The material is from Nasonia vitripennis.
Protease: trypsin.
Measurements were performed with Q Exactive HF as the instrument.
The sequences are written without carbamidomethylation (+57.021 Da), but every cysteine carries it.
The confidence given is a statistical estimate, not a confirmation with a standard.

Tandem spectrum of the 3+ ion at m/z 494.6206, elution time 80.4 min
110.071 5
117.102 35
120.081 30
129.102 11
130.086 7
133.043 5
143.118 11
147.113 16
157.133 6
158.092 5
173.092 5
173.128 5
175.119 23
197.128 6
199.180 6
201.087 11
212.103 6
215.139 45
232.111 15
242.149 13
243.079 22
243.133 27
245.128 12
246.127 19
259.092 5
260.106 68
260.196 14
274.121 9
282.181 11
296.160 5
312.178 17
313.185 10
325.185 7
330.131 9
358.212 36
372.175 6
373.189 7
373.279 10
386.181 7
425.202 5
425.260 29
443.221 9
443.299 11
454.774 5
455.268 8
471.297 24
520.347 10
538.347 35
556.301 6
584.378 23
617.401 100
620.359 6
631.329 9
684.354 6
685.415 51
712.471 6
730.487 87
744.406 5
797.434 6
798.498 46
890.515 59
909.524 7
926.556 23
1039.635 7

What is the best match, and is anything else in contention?
LEEALQLFILHR
Confidence: firm, 99%

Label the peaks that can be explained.
685.42: y5 | 798.50: y6 | 215.14: a2 | 538.35: y4 | 120.08: imm F | 425.26: y3 | 243.13: b2 | 175.12: y1 | 926.56: y7 | 312.18: y2 | 313.19: int ALQ | 330.13: int EEA | 443.22: b4 | 455.27: y7-NH3++ | 909.52: y7-NH3 | 1039.64: y8 | 684.35: b6 | 556.30: b5 | 797.43: b7 | 620.36: y10++ | 372.18: b3 | 425.20: b4-H2O | 110.07: imm H | 158.09: y1-NH3
Probably co-isolated: VCLPFLLK, 2+, precursor 495.30. Ions: 147.11: y1 | 260.11: b2 | 260.20: y2 | 373.19: b3 | 373.28: y3 | 520.35: y4 | 617.40: y5 | 730.49: y6 | 890.52: y7